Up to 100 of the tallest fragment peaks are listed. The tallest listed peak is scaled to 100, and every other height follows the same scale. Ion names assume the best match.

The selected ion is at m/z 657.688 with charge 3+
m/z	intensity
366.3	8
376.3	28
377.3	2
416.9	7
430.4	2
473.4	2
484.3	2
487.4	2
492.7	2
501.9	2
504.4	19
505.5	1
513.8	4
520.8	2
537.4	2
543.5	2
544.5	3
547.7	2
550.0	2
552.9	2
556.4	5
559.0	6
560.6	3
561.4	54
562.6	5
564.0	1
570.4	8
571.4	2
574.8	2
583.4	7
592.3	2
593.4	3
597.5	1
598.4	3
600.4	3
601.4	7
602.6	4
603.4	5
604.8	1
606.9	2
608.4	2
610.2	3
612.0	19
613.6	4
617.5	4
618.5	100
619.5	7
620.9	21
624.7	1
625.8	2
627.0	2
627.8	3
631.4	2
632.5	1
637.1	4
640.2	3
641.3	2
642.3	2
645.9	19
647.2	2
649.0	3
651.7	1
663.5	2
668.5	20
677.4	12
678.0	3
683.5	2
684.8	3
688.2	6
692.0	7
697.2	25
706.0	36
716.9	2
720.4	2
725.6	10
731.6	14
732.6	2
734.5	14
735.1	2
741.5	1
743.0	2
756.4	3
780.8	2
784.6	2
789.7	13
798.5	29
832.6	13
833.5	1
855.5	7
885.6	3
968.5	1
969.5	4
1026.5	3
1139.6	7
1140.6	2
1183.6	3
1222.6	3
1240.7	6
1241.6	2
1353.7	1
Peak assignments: {"376.3": "y1", "504.4": "y2", "561.4": "y3", "618.5": "y4", "731.6": "y5", "366.3": "y5²⁺", "832.6": "y6", "416.9": "y6²⁺", "501.9": "y8²⁺", "559.0": "y9²⁺", "608.4": "y10²⁺", "593.4": "b5", "756.4": "b6", "855.5": "b7", "969.5": "b8", "1026.5": "b9", "513.8": "b9²⁺", "1139.6": "b10", "570.4": "b10²⁺", "1240.7": "b11", "620.9": "b11²⁺", "677.4": "b12²⁺", "706.0": "b13²⁺", "734.5": "b14²⁺", "600.4": "y4-H2O", "601.4": "y4-NH3", "612.0": "b11-H2O²⁺", "668.5": "b12-H2O²⁺", "697.2": "b13-H2O²⁺", "725.6": "b14-H2O²⁺", "789.7": "b15-H2O²⁺", "377.3": "y1+i", "505.5": "y2+i", "562.6": "y3+i", "619.5": "y4+i", "732.6": "y5+i", "833.5": "y6+i", "1140.6": "b10+i", "1241.6": "b11+i"}
Sequence: DRSSFYVNGLTLGGQK[TMT6plex] [high, 99%]
Molecular formula: C84[13C]4H140N23[15N]O27 | Calculated monoisotopic mass: 1970.0424 Da | Explained intensity: 72% | From protein: Profilin-1 (PFN1, P07737) | Protein positions: 55-70 | Observed mass: 1970.042 Da

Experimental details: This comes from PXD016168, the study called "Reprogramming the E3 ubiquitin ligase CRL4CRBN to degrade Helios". Sample source (organism): Homo sapiens. Recorded for this sample: run type: fraction series; strain: Jurkat; material: cells; health: T-cell acute lymphoblastic leukemia cell line; time: 4 hours; tmt channels: vehicle (DMSO) x3, ALV1 1 µM, ALV2 1 µM; fraction: 22. Enzyme used for proteolysis: trypsin. Peptides were fragmented with CID and the spectra were recorded on Orbitrap Fusion Lumos. Low-resolution MS/MS; allow 0.5 m/z on fragment masses.